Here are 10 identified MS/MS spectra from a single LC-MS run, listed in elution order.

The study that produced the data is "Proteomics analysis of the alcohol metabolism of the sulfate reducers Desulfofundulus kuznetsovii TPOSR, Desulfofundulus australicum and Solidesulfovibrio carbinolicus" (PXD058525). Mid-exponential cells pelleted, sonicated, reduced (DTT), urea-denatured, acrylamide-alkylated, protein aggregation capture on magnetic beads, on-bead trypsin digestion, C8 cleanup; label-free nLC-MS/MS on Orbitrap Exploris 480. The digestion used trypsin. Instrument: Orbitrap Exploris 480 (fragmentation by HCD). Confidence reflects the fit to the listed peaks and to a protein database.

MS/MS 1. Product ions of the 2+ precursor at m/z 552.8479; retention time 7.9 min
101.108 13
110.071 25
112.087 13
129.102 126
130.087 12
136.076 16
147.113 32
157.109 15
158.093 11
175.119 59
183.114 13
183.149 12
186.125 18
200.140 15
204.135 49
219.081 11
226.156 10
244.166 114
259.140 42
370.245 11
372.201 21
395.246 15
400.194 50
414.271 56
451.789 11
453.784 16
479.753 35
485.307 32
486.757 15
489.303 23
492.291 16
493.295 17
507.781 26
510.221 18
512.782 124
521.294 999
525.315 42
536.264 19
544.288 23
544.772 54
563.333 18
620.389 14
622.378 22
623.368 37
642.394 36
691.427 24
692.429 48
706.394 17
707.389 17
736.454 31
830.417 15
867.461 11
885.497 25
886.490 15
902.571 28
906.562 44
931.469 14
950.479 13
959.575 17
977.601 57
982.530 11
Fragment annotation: 101.108 (a1) | 110.071 (imm. H) | 129.102 (y1-18) | 130.087 (y1-17) | 147.113 (y1) | 183.114 (b2-17) | 186.125 (y2-18) | 200.140 (b2) | 204.135 (y2) | 370.245 (b4) | 414.271 (y4) | 485.307 (y5) | 620.389 (b6) | 691.427 (b7) | 959.575 (y10-17)
Best hit: KAGIIHAPIGK
Posterior probability: 90%
Precursor neutral mass: 1103.681 Da
Cleavage: one end was not made by the enzyme

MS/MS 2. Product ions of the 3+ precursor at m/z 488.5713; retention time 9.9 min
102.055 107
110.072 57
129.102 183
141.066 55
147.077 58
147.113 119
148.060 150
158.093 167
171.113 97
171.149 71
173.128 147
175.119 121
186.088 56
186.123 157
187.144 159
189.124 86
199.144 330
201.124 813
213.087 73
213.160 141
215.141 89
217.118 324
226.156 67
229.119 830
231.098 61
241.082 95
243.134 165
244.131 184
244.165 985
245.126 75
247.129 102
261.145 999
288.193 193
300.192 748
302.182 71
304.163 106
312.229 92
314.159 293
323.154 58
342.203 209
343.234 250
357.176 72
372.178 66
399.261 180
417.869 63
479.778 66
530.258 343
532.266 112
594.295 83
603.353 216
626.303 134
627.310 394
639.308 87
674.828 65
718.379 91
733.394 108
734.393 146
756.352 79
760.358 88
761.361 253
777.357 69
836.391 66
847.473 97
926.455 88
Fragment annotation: 102.055 (imm. E) | 110.072 (imm. H) | 158.093 (a2) | 175.119 (y1) | 186.088 (b2) | 304.163 (y2) | 314.159 (y5^2+) | 530.258 (y4) | 532.266 (y9^2+) | 627.310 (y5) | 639.308 (y11^2+) | 674.828 (y12^2+) | 756.352 (y6) | 836.391 (b8) | 926.455 (y8)
Best hit: NAVDHGIEPPEER as its M+1 isotope
Posterior probability: 99%
Precursor neutral mass: 1462.692 Da (M+1 peak)

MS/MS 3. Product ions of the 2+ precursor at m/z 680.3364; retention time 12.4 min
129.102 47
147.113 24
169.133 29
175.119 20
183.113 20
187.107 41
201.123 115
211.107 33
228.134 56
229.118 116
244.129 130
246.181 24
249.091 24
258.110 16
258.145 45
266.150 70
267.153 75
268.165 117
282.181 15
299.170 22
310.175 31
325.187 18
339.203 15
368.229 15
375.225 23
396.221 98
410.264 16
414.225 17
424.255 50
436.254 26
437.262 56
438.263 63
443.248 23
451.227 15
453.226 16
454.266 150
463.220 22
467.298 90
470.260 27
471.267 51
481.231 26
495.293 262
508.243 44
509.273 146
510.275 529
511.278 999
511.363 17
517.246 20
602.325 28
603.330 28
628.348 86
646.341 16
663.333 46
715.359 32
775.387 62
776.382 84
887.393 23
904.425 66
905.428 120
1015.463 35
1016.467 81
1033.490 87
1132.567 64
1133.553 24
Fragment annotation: 129.102 (y1-18) | 147.113 (y1) | 201.123 (a2) | 211.107 (b2-18) | 229.118 (b2) | 246.181 (y2) | 310.175 (b3-18) | 375.225 (y3) | 603.330 (y5) | 775.387 (y7) | 887.393 (y8-17) | 904.425 (y8) | 1015.463 (y9-17)
Best hit: EVVQEGDEVEVK
Posterior probability: 90%
Precursor neutral mass: 1358.658 Da
Cleavage: one end was not made by the enzyme

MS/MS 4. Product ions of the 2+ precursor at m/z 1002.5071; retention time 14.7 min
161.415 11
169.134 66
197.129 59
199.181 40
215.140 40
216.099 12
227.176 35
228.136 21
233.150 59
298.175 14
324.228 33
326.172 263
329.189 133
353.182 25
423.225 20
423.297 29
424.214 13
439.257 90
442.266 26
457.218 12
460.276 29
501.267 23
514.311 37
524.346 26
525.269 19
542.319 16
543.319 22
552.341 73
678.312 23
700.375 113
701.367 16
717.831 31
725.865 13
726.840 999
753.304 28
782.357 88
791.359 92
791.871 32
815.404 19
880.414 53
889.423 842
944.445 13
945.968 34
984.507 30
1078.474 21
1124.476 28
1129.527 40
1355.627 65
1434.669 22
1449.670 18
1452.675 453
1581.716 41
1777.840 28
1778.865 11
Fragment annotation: 169.134 (internal PV-28) | 197.129 (internal PV) | 199.181 (a2) | 227.176 (b2) | 324.228 (b3) | 326.172 (internal PVE) | 423.225 (internal PVEP) | 423.297 (b4) | 439.257 (internal LPVE) | 514.311 (y5) | 524.346 (a5) | 552.341 (b5) | 678.312 (y13^2+) | 700.375 (y7) | 717.831 (y14-18^2+) | 726.840 (y14^2+) | 782.357 (y15-18^2+) | 791.359 (y15^2+) | 815.404 (y8) | 880.414 (y17-18^2+) | 889.423 (y17^2+) | 944.445 (y9) | 945.968 (y18^2+) | 1129.527 (y11) | 1355.627 (y13) | 1434.669 (y14-18) | 1452.675 (y14) | 1581.716 (y15) | 1777.840 (y17)
Best hit: LLPVEPPEGQEN[+0.9840]GEGKPGR
Posterior probability: 98%
Precursor neutral mass: 2003.000 Da

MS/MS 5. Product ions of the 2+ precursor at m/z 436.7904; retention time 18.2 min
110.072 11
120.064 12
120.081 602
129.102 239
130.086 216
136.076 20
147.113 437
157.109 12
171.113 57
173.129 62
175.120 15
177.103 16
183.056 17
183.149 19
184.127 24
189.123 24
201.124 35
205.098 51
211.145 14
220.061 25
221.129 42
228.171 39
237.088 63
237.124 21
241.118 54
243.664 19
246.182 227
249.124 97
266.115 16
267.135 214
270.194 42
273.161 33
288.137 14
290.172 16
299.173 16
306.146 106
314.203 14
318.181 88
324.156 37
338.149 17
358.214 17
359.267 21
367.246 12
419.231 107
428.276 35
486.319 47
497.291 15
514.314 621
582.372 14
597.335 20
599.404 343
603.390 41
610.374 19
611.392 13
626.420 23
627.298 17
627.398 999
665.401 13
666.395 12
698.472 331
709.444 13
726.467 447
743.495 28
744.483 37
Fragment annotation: 120.081 (imm. F) | 129.102 (y1-18) | 130.086 (y1-17) | 147.113 (y1) | 183.149 (internal LP-28) | 211.145 (internal LP) | 228.171 (y2-18) | 246.182 (y2) | 270.194 (b2) | 314.203 (b5^2+) | 358.214 (internal LPF) | 359.267 (y3) | 367.246 (b3) | 428.276 (precursor-17^2+) | 486.319 (a4) | 497.291 (b4-17) | 514.314 (b4) | 599.404 (a5) | 603.390 (y5) | 610.374 (b5-17) | 627.398 (b5) | 698.472 (a6) | 709.444 (b6-17) | 726.467 (b6)
Best hit: RLPFIVK
Posterior probability: 95%
Precursor neutral mass: 871.566 Da
Cleavage: one end was not made by the enzyme

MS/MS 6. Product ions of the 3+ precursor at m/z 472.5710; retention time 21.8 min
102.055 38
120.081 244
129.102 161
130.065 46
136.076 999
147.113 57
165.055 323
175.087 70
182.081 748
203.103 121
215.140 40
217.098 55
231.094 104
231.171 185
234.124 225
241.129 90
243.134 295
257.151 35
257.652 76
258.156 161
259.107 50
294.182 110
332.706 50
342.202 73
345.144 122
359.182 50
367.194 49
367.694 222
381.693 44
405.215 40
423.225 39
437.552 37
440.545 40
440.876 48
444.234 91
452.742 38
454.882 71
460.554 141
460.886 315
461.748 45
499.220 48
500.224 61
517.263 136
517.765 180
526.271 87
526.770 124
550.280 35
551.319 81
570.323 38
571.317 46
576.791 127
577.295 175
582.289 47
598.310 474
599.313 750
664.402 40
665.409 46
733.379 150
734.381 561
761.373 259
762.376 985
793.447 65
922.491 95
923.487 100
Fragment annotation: 102.055 (imm. E) | 120.081 (imm. F) | 129.102 (y1-18) | 147.113 (y1) | 234.124 (a2) | 294.182 (y2) | 332.706 (y5^2+) | 405.215 (y3-18) | 423.225 (y3) | 452.742 (y7-18^2+) | 461.748 (y7^2+) | 517.263 (y8-18^2+) | 517.765 (y8-18^2+ M+1) | 526.271 (y8^2+) | 526.770 (y8^2+ M+1) | 551.319 (y4) | 576.791 (y9^2+) | 577.295 (y9^2+ M+1) | 664.402 (y5) | 665.409 (y5 M+1) | 793.447 (y6) | 922.491 (y7) | 923.487 (y7 M+1)
Best hit: NFTEEELKEFK as its M+2 isotope
Posterior probability: 99%
Precursor neutral mass: 1414.691 Da (M+2 peak)

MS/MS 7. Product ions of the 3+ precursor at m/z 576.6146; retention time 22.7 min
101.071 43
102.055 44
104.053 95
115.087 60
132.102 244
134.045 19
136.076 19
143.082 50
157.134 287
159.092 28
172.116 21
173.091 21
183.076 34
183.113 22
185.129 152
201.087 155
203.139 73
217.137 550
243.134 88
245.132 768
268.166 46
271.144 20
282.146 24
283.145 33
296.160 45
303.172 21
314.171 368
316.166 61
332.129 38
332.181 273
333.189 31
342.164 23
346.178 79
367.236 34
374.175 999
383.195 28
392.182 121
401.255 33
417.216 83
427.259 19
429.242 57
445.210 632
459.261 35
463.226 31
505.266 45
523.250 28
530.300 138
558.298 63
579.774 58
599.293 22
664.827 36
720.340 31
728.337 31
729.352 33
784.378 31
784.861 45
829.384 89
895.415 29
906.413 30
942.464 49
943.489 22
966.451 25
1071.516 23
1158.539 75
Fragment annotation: 101.071 (imm. Q) | 102.055 (imm. E) | 115.087 (a2) | 143.082 (b2) | 159.092 (imm. W) | 271.144 (b3) | 316.166 (y2-17) | 333.189 (y2) | 463.226 (y7-17^2+) | 579.774 (y9^2+) | 599.293 (y4) | 664.827 (y11^2+) | 720.340 (y12-18^2+) | 728.337 (y5) | 729.352 (y12^2+) | 784.378 (y13-18^2+) | 784.861 (y13-17^2+) | 829.384 (y6) | 942.464 (y7) | 1071.516 (y8) | 1158.539 (y9)
Best hit: AAQEGISELTEEHWK
Posterior probability: 90%
Precursor neutral mass: 1726.822 Da
Cleavage: one end was not made by the enzyme

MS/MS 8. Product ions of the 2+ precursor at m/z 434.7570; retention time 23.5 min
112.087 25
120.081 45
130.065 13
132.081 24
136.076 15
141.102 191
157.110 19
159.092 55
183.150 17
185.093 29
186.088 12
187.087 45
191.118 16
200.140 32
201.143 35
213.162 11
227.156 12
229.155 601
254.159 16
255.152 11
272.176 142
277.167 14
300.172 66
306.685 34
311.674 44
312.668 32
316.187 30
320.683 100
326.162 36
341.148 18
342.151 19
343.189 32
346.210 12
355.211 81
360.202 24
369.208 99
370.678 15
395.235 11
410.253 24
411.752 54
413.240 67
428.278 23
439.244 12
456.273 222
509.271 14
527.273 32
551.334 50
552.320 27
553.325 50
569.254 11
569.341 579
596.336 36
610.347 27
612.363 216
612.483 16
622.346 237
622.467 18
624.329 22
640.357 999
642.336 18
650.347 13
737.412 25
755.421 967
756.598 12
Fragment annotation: 112.087 (imm. R-17) | 159.092 (imm. W) | 185.093 (internal PS) | 229.155 (y2) | 254.159 (internal RP) | 272.176 (a2) | 277.167 (b4^2+) | 300.172 (b2) | 311.674 (b5-18^2+) | 316.187 (y3) | 320.683 (b5^2+) | 343.189 (internal WR) | 360.202 (b6-18^2+) | 369.208 (b6^2+) | 413.240 (y4) | 428.278 (a3) | 439.244 (b3-17) | 456.273 (b3) | 527.273 (internal WRPS) | 551.334 (y5-18) | 552.320 (y5-17) | 553.325 (b4) | 569.341 (y5) | 612.363 (a5) | 622.346 (b5-18) | 640.357 (b5) | 737.412 (b6) | 755.421 (y6)
Best hit: LWRPSPL
Posterior probability: 99%
Precursor neutral mass: 867.499 Da
Cleavage: one end was not made by the enzyme

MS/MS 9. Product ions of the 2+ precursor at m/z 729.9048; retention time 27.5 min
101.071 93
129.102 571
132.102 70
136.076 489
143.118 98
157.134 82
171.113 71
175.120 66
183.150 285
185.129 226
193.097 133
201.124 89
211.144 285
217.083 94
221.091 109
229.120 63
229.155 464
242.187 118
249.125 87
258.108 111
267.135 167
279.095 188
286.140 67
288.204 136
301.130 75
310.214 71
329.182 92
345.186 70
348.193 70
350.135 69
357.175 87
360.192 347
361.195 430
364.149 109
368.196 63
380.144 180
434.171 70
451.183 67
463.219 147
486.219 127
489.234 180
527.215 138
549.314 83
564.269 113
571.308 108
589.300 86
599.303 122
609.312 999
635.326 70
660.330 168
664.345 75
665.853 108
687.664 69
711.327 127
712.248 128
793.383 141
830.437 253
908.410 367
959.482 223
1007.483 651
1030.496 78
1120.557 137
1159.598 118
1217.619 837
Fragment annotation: 175.120 (y1) | 242.187 (b2) | 288.204 (y2) | 310.214 (internal PIV) | 549.314 (y4) | 609.312 (y10^2+) | 664.345 (y5) | 665.853 (y11^2+) | 793.383 (y6) | 908.410 (y7) | 1007.483 (y8) | 1120.557 (y9) | 1217.619 (y10)
Best hit: KLPIVDEDFNLR
Posterior probability: 99%
Precursor neutral mass: 1457.795 Da
Cleavage: one end was not made by the enzyme

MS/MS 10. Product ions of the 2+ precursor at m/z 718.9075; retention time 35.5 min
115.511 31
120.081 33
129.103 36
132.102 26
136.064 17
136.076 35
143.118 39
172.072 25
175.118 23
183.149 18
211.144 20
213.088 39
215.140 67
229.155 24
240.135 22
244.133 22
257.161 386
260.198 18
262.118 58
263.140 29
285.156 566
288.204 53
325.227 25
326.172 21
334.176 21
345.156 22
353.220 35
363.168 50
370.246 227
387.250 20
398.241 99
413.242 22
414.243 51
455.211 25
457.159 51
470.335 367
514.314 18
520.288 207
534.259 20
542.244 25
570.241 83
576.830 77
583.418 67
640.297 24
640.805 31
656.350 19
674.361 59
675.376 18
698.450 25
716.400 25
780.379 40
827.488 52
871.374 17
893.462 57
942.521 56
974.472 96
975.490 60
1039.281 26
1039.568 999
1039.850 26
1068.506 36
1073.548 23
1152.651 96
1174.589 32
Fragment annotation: 129.103 (y1-18) | 172.072 (b3) | 183.149 (internal IP-28) | 211.144 (internal IP) | 213.088 (internal PD) | 257.161 (a4) | 260.198 (y2) | 285.156 (b4) | 326.172 (internal IPD) | 370.246 (a5) | 398.241 (b5) | 457.159 (internal PDED) | 470.335 (y4) | 520.288 (y9^2+) | 570.241 (internal PDEDI) | 576.830 (y10^2+) | 583.418 (y5) | 698.450 (y6) | 827.488 (y7) | 942.521 (y8) | 1039.568 (y9) | 1152.651 (y10)
Best hit: GGGIIPDEDIPLLK
Posterior probability: 99%
Precursor neutral mass: 1435.800 Da
Cleavage: one end was not made by the enzyme